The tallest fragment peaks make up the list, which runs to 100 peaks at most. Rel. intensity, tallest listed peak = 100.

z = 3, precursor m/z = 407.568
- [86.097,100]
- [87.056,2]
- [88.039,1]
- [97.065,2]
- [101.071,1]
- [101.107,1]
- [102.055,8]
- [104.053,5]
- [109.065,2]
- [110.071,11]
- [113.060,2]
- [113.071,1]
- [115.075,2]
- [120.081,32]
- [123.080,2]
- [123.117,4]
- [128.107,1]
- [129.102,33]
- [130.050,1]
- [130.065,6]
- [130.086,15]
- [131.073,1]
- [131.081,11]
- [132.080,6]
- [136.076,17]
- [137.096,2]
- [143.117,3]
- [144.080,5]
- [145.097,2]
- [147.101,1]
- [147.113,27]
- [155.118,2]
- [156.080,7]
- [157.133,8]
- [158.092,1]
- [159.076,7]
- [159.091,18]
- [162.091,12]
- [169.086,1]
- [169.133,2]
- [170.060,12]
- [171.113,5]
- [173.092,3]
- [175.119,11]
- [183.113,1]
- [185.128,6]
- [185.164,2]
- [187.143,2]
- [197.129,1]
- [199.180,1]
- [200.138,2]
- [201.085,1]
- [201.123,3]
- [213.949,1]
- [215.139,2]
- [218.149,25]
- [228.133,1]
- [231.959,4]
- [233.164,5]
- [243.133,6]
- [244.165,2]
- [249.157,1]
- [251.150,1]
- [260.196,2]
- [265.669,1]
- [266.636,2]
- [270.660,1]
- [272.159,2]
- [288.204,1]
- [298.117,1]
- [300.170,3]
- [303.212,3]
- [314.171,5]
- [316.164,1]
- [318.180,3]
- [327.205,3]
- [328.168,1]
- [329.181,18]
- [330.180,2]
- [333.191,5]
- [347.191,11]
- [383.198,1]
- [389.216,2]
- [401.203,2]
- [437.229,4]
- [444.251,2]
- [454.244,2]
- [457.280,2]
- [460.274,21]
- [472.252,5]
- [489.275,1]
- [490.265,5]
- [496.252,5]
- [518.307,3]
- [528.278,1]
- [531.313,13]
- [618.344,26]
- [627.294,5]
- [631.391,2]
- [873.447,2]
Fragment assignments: {"147.11": "y1 +K", "218.15": "y2 +A", "347.19": "y3 +E", "460.27": "y4 +L", "531.31": "y5 +A", "618.34": "y6 +S", "318.18": "b2 +(+42.01)-FK", "389.22": "b3 +A", "490.27": "b4 +T", "129.10": "y1-H2O", "130.09": "y1-NH3", "200.14": "y2-H2O", "201.12": "y2-NH3", "329.18": "y3-H2O", "300.17": "b2-H2O", "472.25": "b4-H2O", "162.09": "a1", "131.08": "internal SA-CO", "145.10": "internal AT-CO", "157.13": "internal AL-CO", "159.08": "internal SA", "173.09": "internal AT", "185.13": "internal AL", "187.14": "internal TI-CO", "197.13": "internal TI-H2O", "201.09": "internal EA", "215.14": "internal TI", "243.13": "internal LE", "272.16": "internal ISA", "314.17": "internal ALE", "401.20": "internal SALE", "86.10": "L/I immonium", "101.11": "K immonium", "102.06": "E immonium", "120.08": "F immonium"}
Putative peptide: (+42.01)-FKATISALEAK (0.85)
Modifications: acetylation on the N-terminus
Molecular formula: C56H93N13O17
Share of listed intensity explained: 67%
Species: Mus musculus

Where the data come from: Species sampled: Mus musculus. Whole brain lysate pretreated with GDP or GTPγS; anti-Gαo or control IgG crosslinked-bead IP; short SDS-PAGE gel plug, in-gel trypsin digestion; nanoACQUITY UPLC C18, Q Exactive Plus DDA HCD. The sample: material: whole brain lysate immunoprecipitate; treatment: anti-Gαo IP, GTPγS; dose: 100 µM nucleotide; extract: gel plug in-gel tryptic digest. Protease: trypsin. Instrument used: Q Exactive Plus.